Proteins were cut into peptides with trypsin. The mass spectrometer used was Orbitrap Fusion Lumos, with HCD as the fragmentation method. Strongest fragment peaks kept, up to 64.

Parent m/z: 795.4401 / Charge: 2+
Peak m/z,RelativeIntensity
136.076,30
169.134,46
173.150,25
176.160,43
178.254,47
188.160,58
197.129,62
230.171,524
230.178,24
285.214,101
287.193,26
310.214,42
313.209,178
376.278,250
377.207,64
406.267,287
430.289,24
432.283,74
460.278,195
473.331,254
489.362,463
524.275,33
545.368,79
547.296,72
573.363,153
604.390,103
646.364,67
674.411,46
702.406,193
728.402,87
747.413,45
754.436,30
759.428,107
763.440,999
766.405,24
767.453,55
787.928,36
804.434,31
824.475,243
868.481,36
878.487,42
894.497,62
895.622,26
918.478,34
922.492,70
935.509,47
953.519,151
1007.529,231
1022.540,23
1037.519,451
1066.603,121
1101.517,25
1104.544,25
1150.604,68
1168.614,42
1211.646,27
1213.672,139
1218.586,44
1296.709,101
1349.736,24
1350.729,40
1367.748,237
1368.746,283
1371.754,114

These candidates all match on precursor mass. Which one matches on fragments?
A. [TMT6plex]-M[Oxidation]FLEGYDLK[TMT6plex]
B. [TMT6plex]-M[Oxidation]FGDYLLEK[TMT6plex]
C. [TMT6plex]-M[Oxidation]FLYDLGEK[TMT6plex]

Answer: A

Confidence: almost certain
Peak assignments: 136.076 is Imm-Y, 230.171 is tag ion, 376.278 is y1, 377.207 is b1, 460.278 is b2-CH4SO, 489.362 is y2, 524.275 is b2, 573.363 is b3-CH4SO, 604.390 is y3, 702.406 is b4-CH4SO, 759.428 is b5-CH4SO, 763.440 is precursor-CH4SO++, 766.405 is b4, 767.453 is y4, 824.475 is y5, 922.492 is b6-CH4SO, 935.509 is y6-H2O, 953.519 is y6, 1037.519 is b7-CH4SO, 1066.603 is y7, 1101.517 is b7, 1150.604 is b8-CH4SO, 1213.672 is y8